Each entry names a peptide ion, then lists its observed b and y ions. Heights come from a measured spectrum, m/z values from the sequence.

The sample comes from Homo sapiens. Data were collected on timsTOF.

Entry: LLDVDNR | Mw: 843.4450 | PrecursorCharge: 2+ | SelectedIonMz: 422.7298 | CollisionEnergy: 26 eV
# mz, RelativeIntensity, label
342.202, 100, b3
618.284, 98, y5
289.162, 94, y2
731.368, 94, y6
503.257, 41, y4
404.189, 14, y3

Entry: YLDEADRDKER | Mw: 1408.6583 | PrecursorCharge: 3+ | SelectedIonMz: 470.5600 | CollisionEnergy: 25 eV
# mz, RelativeIntensity, label
567.263, 100, y9++
623.805, 70, y10++
445.228, 13, y7++
509.749, 13, y8++
352.196, 12, y5++
432.257, 12, y3
277.155, 10, b2
978.416, 6, b8

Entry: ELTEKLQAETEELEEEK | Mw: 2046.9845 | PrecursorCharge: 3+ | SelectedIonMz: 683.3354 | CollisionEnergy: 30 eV
# mz, RelativeIntensity, label
503.732, 100, y8++
534.241, 87, y4
1006.458, 75, y8
822.404, 72, b14++
959.978, 72, y16++
905.410, 66, y7
276.155, 65, y2
776.367, 61, y6
1042.542, 54, b9
724.344, 49, y12++
903.436, 47, y15++
1206.537, 43, y10
1135.500, 38, y9
601.319, 36, b5
647.325, 19, y5

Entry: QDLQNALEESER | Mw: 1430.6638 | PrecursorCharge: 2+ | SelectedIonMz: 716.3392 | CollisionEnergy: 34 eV
# mz, RelativeIntensity, label
520.236, 100, y4
649.279, 71, y5
833.400, 70, y7
1075.501, 68, y9
391.194, 54, y3
762.363, 54, y6
1303.612, 54, y11
1128.517, 52, b10
947.443, 49, y8

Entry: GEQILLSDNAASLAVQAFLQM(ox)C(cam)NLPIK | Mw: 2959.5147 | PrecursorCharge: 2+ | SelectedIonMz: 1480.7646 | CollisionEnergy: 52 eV
# mz, RelativeIntensity, label
891.443, 100, y7
1482.780, 81, b15
1019.501, 73, y8
1041.521, 71, b10
744.407, 65, y6
654.382, 48, b6
1383.711, 36, b14

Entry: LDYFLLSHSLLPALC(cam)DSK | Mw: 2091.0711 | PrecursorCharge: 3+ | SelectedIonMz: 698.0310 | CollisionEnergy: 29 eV
# mz, RelativeIntensity, label
790.376, 100, y7
932.487, 24, y16++
777.421, 22, y14++
850.956, 20, y15++
595.316, 18, b10++
664.337, 18, y12++
395.692, 18, y7++
392.182, 17, b3
538.774, 17, b9++
622.286, 17, y5
651.858, 17, b11++
929.974, 17, b16++
495.258, 16, b8++
720.879, 16, y13++
1302.709, 16, b11
693.324, 16, y6
539.250, 16, b4
1103.577, 15, y10
452.234, 15, y8++
509.202, 14, y4
652.334, 14, b5
1189.625, 13, b10
903.460, 11, y8
990.001, 11, y17++
1016.544, 11, y9
1327.667, 10, y12
765.418, 9, b6
989.509, 8, b8
1076.541, 8, b9

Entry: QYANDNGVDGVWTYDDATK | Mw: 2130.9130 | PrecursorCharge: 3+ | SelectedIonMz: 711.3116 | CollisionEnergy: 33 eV
# mz, RelativeIntensity, label
813.362, 100, y7
712.315, 94, y6
1270.559, 86, y11
549.251, 71, y5
500.225, 58, y8++
977.396, 57, b9
999.442, 57, y8
434.225, 52, y4
635.783, 50, y11++
763.301, 48, b7
1133.486, 47, b11
356.661, 46, y6++
477.209, 45, b4
363.166, 39, b3
578.269, 34, y10++
592.236, 34, b5
1034.417, 28, b10
1155.532, 16, y10
862.369, 12, b8
1098.510, 6, y9

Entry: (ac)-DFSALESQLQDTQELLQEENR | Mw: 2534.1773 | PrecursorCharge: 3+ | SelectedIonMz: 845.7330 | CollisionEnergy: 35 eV
# mz, RelativeIntensity, label
338.156, 100, y5++
305.113, 85, b2
915.945, 70, y15++
289.162, 68, y2
872.429, 68, y14++
579.791, 66, y9++
576.266, 65, b5
515.762, 61, y8++
392.145, 58, b3
1072.527, 58, y18++
463.182, 56, b4
418.204, 55, y3
751.858, 52, y12++
792.341, 52, b7
675.306, 50, y5
788.390, 48, y6
1116.043, 46, y19++
920.400, 45, b8
1030.516, 40, y8
1161.542, 39, b10
547.247, 34, y4
901.474, 34, y7
1259.623, 34, y10
1374.650, 34, y11
630.315, 28, y10++
1033.484, 25, b9
705.309, 21, b6
1037.008, 18, y17++
1158.575, 17, y9

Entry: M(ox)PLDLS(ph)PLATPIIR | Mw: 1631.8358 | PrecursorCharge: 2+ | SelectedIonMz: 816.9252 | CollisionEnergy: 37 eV
# mz, RelativeIntensity, label
498.340, 100, y4
1047.560, 87, y9
599.388, 78, y5
358.180, 68, b3
670.425, 68, y6
1160.644, 61, y10
1275.671, 60, y11
783.509, 56, y7
1388.755, 53, y12
963.426, 52, b8
473.206, 48, b4
1034.463, 48, b9
1135.510, 40, b10
880.561, 34, y8
586.291, 31, b5
753.289, 8, b6

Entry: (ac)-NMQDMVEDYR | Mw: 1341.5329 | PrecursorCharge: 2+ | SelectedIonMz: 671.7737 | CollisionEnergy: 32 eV
# mz, RelativeIntensity, label
1055.446, 100, y8
681.320, 95, y5
582.252, 80, y4
812.361, 79, y6
338.182, 77, y2
416.160, 75, b3
453.209, 70, y3
288.101, 60, b2
531.187, 53, b4
927.388, 52, y7
761.296, 51, b6

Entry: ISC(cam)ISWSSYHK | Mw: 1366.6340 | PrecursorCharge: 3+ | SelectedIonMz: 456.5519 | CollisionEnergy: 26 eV
# mz, RelativeIntensity, label
621.299, 100, y5
894.410, 82, y7
807.378, 62, y6
311.153, 55, y5++
504.251, 50, y8++
284.172, 41, y2
584.266, 39, y9++
404.193, 37, y6++
561.270, 35, b5
534.267, 32, y4
447.235, 29, y3
361.154, 24, b3
1007.495, 23, y8

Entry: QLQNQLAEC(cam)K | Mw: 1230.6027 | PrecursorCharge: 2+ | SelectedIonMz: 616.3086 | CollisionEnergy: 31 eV
# mz, RelativeIntensity, label
862.409, 100, y7
507.223, 81, y4
748.366, 74, y6
436.186, 56, y3
620.307, 55, y5
990.467, 47, y8
370.208, 44, b3
1103.551, 42, y9
307.143, 17, y2